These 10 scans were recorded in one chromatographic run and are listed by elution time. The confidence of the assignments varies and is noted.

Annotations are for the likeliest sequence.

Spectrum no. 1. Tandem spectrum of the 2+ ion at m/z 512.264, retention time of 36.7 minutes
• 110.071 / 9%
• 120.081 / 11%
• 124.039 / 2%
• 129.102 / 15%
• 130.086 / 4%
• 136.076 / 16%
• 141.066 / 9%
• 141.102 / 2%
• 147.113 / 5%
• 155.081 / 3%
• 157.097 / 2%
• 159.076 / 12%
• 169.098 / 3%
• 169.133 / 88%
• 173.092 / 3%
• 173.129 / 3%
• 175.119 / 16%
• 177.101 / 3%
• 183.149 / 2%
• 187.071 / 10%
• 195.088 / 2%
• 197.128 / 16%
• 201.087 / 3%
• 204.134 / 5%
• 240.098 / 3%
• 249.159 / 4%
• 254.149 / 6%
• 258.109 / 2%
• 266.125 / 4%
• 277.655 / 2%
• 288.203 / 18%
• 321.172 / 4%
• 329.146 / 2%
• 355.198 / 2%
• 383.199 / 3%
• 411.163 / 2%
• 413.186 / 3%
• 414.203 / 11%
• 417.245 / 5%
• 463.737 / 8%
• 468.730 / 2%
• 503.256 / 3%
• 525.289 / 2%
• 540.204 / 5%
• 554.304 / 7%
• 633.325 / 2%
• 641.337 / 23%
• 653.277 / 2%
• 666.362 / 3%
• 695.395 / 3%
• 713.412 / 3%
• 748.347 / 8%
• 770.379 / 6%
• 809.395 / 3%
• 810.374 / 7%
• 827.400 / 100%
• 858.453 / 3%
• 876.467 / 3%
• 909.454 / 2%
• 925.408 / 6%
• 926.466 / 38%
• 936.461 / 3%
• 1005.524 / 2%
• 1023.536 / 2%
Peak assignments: 175.12 y1 +R, 288.20 y2 +L, 417.25 y3 +E, 554.30 y4 +H, 277.66 y4++, 641.34 y5 +S, 321.17 y5++, 770.38 y6 +E, 827.40 y7 +G, 414.20 y7++, 926.47 y8 +V, 463.74 y8++, 197.13 b2 +PV, 254.15 b3 +G, 809.40 y7-H2O, 810.37 y7-NH3, 169.13 a2, 503.26 parent-H2O++, 129.10 int VG-CO, 157.10 int VG, 159.08 int GE-CO, 187.07 int GE, 411.16 int GESH, 110.07 imm H
Peptide: PVGESHELR
P(correct): 0.99
Other contenders: nothing close
Formula: C43H70N14O15
Calculated mass: 1022.5145 Da
Cleavages seen: 8 of 8
Observed mass: 1022.513 Da

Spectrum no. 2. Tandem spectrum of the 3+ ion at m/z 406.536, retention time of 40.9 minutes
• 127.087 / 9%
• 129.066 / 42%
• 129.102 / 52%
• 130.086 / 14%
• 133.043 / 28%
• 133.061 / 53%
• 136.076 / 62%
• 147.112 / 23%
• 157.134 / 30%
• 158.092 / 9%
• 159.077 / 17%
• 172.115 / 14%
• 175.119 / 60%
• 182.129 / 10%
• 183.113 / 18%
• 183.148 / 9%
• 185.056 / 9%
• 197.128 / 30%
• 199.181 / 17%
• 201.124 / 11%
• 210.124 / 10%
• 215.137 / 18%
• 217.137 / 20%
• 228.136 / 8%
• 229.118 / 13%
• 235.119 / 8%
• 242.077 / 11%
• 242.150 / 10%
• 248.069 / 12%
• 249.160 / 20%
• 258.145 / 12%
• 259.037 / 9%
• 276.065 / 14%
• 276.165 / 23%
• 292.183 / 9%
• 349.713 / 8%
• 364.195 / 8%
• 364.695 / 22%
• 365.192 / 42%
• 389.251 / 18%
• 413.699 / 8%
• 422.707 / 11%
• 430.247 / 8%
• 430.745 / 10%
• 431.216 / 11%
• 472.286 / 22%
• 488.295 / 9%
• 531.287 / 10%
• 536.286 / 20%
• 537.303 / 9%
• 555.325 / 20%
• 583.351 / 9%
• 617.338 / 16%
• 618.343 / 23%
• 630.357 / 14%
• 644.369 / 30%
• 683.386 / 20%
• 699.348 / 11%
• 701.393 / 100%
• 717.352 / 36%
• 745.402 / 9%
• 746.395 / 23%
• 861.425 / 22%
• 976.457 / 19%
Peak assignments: 175.12 y1 +R, 276.17 y2 +T, 389.25 y3 +I, 472.29 y4 +T(-18.01), 644.37 y6 +AT, 701.39 y7 +G, 861.43 y8 +C(+57.02), 431.22 y8++, 976.46 y9 +D, 129.07 b2 +GA, 242.15 b3 +L, 158.09 y1-NH3, 228.14 y4-NH3++, 555.33 y5-H2O, 683.39 y7-H2O, 422.71 y8-NH3++, 133.04 imm C(cam)
Peptide: GALDC(+57.02)GATT(-18.01)ITR
P(correct): 0.85
Other contenders: nothing close
Formula: C49H84N16O18S
Calculated mass: 1216.5870 Da
Cleavages seen: 9 of 11
Observed mass: 1216.586 Da

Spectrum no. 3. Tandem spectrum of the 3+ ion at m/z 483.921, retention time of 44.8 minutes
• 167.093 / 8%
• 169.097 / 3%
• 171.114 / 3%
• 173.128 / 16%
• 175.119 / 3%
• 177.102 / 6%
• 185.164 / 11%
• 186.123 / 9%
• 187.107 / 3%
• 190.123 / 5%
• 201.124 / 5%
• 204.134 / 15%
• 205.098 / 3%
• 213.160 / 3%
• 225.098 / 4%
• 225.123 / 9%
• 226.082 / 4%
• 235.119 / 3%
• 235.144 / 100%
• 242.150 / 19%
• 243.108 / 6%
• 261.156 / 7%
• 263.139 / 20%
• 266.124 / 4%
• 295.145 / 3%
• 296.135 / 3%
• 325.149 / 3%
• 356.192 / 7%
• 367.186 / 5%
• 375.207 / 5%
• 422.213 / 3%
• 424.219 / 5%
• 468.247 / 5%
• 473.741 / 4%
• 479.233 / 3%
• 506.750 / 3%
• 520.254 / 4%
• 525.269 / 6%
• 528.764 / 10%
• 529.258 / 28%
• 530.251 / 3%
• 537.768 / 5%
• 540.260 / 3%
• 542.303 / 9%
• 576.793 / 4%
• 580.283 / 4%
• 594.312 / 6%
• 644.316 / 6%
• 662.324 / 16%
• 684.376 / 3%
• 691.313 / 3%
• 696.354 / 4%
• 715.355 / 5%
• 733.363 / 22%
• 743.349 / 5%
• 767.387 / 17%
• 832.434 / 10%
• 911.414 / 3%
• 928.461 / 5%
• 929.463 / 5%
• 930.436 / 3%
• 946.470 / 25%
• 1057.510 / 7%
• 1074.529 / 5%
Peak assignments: none
Peptide: no peptide assigned
Observed mass: 1448.741 Da

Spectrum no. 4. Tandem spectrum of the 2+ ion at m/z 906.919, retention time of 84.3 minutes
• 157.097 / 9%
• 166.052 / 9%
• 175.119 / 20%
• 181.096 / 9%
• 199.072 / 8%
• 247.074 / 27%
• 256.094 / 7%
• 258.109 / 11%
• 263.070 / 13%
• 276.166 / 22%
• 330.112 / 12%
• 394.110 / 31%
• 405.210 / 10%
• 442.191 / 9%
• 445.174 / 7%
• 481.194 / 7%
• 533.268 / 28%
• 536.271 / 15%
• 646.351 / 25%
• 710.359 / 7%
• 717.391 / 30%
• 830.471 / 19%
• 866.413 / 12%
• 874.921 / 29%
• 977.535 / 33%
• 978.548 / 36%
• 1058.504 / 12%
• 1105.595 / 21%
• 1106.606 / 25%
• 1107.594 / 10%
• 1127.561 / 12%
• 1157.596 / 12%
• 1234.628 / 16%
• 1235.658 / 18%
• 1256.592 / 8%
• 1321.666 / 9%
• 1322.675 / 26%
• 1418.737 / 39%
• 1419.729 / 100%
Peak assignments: 175.12 y1 +R, 276.17 y2 +T, 405.21 y3 +E, 533.27 y4 +Q, 646.35 y5 +I, 717.39 y6 +A, 830.47 y7 +L, 977.54 y8 +F, 1105.60 y9 +Q, 1234.63 y10 +E, 1321.67 y11 +S, 1418.74 y12 +P, 263.07 b2 +M(+15.99)D, 394.11 b3 +M, 199.07 b2-CH4SO, 330.11 b3-CH4SO, 247.07 int DM, 258.11 int EQ, 442.19 int PSEQ, 445.17 int MPSE, 1106.61 y9 M+1, 1322.68 y11 M+1, 1419.73 y12 M+1
Peptide: M(+15.99)DMPSEQFLAIQETR isolated at M+1
P(correct): 0.55
Other contenders: MDM(+15.99)PSEQFLAIQETR isolated at M+1 0.45
The fragments leave the site open.
Observed mass: 1811.823 Da (M+1 peak)

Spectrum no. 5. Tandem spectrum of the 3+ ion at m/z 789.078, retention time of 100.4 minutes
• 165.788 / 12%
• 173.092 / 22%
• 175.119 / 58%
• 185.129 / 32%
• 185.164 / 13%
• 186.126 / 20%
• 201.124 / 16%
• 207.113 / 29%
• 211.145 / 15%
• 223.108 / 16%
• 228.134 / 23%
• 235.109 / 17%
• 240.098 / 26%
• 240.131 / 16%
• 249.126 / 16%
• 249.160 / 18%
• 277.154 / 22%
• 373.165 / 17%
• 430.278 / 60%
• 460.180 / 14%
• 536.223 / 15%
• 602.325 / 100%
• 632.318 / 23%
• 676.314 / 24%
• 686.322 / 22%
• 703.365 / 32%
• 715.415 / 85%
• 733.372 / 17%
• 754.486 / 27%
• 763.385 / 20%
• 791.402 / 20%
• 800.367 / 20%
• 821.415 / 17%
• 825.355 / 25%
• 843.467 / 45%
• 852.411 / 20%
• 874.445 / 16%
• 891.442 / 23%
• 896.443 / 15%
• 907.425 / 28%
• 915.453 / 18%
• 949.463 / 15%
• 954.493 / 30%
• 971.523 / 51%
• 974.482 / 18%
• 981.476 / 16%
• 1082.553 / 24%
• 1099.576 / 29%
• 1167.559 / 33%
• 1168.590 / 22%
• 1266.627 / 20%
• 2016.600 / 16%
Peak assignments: 175.12 y1 +R, 430.28 y4 +GVV, 602.33 y6 +GD, 715.42 y7 +L, 843.47 y8 +Q, 971.52 y9 +Q, 1099.58 y10 +Q, 235.11 b2 +SF, 891.44 b8, 1167.56 b10 +FE, 1266.63 b11 +V, 954.49 y9-NH3, 1082.55 y10-NH3, 874.45 b8-NH3, 207.11 a2, 228.13 int VQ
Peptide: SFAEK(+57.02)GLTFEVQQQLGDGVVR
P(correct): 0.70
Other contenders: nothing close
Observed mass: 2364.212 Da

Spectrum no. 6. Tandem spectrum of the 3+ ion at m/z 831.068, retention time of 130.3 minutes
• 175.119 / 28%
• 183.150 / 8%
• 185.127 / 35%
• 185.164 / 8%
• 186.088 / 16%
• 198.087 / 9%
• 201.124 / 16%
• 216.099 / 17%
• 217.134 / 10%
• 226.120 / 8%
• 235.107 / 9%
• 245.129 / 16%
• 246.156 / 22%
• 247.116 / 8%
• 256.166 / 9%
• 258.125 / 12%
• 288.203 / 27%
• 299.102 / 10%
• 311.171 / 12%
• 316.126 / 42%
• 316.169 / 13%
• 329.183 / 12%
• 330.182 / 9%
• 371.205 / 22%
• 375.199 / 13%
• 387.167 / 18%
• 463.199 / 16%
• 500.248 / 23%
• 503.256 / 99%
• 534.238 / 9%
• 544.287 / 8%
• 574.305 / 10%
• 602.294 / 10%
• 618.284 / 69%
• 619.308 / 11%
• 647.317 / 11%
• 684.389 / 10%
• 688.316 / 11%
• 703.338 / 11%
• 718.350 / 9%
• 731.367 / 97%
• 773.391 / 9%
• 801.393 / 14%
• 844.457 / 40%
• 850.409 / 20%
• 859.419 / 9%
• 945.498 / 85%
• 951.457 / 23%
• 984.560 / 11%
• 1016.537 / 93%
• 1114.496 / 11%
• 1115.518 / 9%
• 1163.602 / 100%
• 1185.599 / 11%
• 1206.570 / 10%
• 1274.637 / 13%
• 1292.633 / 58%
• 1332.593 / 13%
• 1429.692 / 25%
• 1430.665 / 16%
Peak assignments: 175.12 y1 +R, 288.20 y2 +I, 703.34 y6, 850.41 y7 +F, 951.46 y8 +T, 1429.69 y12, 216.10 b2 +NT, 329.18 b3 +L, 500.25 y4-H2O, 198.09 b2-H2O, 311.17 b3-H2O, 773.39 b7-H2O
Peptide: NTLIYADQAAPFAYTFNADDIR isolated at M+1
P(correct): 0.85
Other contenders: nothing close
Formula: C113H164N28O36
Calculated mass: 2489.1863 Da
Cleavages seen: 8 of 21
Observed mass: 2490.182 Da (M+1 peak)

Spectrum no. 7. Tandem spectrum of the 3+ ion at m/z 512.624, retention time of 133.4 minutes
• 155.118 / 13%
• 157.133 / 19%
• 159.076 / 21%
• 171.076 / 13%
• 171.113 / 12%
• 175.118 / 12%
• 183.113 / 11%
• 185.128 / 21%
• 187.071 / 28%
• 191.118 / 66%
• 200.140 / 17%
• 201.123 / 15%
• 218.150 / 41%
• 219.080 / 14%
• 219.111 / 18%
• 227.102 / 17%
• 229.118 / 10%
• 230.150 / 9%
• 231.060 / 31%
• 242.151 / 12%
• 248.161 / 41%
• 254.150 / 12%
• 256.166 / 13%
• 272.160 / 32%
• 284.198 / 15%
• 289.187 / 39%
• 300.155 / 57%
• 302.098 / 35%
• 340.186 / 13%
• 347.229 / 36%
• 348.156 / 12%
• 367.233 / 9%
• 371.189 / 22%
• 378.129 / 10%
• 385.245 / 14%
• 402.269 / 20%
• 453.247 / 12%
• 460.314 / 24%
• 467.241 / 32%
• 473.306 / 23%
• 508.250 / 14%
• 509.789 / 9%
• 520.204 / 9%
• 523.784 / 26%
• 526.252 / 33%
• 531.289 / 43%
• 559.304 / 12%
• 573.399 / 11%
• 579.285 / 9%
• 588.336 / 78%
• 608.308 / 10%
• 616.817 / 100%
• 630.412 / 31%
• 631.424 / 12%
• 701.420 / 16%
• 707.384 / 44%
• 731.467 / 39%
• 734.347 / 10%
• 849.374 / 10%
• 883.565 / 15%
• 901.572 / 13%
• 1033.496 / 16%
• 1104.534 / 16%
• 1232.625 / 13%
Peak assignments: 248.16 y2 +TK, 347.23 y3 +V, 460.31 y4 +I, 573.40 y5 +L, 731.47 y7 +TG, 901.57 y9 +GL, 219.11 b2 +AF, 520.20 b5 +DDA, 230.15 y2-H2O, 883.57 y9-H2O, 191.12 a2, 242.15 int ALG, 254.15 int GLT-H2O, 272.16 int GLT, 284.20 int LGL, 300.16 int DAL, 302.10 int DDA, 378.13 int FDD, 385.25 int LGLT
Peptide: AFDDALGLTGLIVTK isolated at M+2
P(correct): 0.99
Other contenders: nothing close
Formula: C70H116N16O22
Calculated mass: 1532.8450 Da
Cleavages seen: 8 of 14
Observed mass: 1534.850 Da (M+2 peak)

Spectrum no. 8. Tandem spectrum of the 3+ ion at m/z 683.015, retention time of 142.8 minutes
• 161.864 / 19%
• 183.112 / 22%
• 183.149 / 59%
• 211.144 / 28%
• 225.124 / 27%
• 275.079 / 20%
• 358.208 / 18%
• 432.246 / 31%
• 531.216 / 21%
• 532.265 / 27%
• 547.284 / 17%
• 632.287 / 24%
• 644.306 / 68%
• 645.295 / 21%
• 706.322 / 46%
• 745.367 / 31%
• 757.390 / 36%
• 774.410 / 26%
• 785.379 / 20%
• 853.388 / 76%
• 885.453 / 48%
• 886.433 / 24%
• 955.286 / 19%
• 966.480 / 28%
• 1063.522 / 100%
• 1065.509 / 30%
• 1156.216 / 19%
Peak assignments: 432.25 y4, 706.32 y6 +C(+57.02)N, 853.39 y7 +F, 966.48 y8 +L, 1063.52 y9 +P, 532.27 y9++, 644.31 b6, 757.39 b7 +L, 885.45 b8 +Q, 183.15 int PL-CO, 211.14 int PL, 632.29 int PLFC(+57.02)N, 745.37 int PLFC(+57.02)NI
Peptide: INT(-18.01)GFELQVPLFC(+57.02)NIGDK
P(correct): 0.25
Other contenders: INTGFE(-18.01)LQVPLFC(+57.02)NIGDK 0.10
The fragments leave the site open.
Observed mass: 2046.023 Da

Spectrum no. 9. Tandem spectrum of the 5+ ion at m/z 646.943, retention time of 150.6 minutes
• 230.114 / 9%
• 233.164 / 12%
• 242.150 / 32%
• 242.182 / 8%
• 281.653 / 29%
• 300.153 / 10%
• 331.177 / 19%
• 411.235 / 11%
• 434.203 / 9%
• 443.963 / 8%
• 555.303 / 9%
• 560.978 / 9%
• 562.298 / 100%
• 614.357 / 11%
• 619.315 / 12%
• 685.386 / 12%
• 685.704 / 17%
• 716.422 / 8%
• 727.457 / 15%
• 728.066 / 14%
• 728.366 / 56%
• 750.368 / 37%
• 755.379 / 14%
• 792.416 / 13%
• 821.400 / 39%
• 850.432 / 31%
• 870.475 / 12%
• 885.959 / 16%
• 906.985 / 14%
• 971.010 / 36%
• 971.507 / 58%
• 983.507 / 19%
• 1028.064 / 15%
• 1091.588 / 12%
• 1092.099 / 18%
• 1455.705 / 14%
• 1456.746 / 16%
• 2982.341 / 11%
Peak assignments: 562.30 y6, 281.65 y6++, 750.37 y8 +GM, 821.40 y9 +A, 242.18 b2 +LK, 971.01 b17++, 685.39 b18+++ +L, 1091.59 b19++ +Q, 728.07 b19+++, 242.15 int LAG, 971.51 b17++ M+1, 1092.10 b19++ M+1
Peptide: LKEGTWPGHILEHVTLELQNLAGMPGGFGK isolated at M+1
P(correct): 0.60
Other contenders: nothing close
Observed mass: 3229.679 Da (M+1 peak)

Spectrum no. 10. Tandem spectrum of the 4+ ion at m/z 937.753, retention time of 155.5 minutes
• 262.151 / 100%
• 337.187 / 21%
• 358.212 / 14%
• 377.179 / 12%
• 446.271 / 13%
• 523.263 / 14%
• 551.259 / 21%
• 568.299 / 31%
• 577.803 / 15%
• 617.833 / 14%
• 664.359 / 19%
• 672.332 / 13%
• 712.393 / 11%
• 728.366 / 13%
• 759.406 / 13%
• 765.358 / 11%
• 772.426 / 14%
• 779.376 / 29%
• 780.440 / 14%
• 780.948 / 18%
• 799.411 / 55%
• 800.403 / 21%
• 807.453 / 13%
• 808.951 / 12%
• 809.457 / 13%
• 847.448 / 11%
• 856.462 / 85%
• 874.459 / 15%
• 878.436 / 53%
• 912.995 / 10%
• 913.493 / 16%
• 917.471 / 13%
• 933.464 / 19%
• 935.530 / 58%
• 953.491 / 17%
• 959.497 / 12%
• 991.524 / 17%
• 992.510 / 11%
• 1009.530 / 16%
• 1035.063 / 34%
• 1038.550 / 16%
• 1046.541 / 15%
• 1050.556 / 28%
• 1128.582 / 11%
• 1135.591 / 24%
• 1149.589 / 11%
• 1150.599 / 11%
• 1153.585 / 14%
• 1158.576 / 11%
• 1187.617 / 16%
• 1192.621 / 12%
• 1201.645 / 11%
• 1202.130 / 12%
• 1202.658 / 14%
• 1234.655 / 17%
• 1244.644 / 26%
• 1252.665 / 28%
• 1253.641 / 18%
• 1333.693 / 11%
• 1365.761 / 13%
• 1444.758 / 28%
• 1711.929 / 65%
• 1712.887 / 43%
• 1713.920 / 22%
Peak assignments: 446.27 y4, 935.53 y9, 1050.56 y10 +N(+0.98), 1187.62 y11 +H, 1244.64 y12 +G, 1444.76 y14 +SI, 1711.93 y17 +PGI, 856.46 y17++, 913.00 y18++ +L, 1035.06 y20++ +PF, 728.37 b6, 799.41 b7 +A, 953.49 b9 +PG, 1153.59 b11 +LS, 1252.67 b12 +V, 1365.76 b13 +I, 847.45 y17-H2O++, 1135.59 b11-H2O, 568.30 b11-H2O++, 1234.66 b12-H2O, 617.83 b12-H2O++, 358.21 int PFL, 913.49 y18++ M+1
Peptide: YISHLNAPGLSVIGAGEPFLPGISIGHN(+0.98)GTIAFGLTR
P(correct): 0.90
Other contenders: nothing close
Formula: C172H267N45O49
Calculated mass: 3746.9784 Da
Cleavages seen: 15 of 36
Observed mass: 3746.983 Da

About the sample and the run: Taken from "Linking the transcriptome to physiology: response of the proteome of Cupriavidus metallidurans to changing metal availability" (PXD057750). The analysed material came from Cupriavidus metallidurans CH34. Sample conditions: medium: Tris-buffered mineral salt medium with sodium gluconate. The digestion used trypsin. Fragmentation by HCD; spectra measured on Orbitrap Exploris 480.